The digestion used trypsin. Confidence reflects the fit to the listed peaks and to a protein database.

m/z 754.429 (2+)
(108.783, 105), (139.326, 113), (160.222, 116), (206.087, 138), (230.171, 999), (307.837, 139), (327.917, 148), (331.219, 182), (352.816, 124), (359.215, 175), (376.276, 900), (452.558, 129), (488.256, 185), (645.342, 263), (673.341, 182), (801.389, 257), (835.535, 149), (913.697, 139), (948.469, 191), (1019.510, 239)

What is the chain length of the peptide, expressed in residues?
9 residues long.

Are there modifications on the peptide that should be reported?
Yes. The peptide carries the following: a TMT 6/10/11-plex tag on the N-terminus and a TMT 6/10/11-plex tag on K9.

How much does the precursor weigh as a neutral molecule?
The m/z less the proton mass (1.00728), all multiplied by 2, is 1506.843 Da.

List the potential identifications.
1) (+229.16)-EEGQQFALK(+229.16) [99%]

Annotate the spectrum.
230.171 tag ion, 331.219 a1, 359.215 b1, 376.276 y1, 488.256 b2, 645.342 a4, 673.341 b4, 801.389 b5, 835.535 y5, 948.469 b6, 1019.510 b7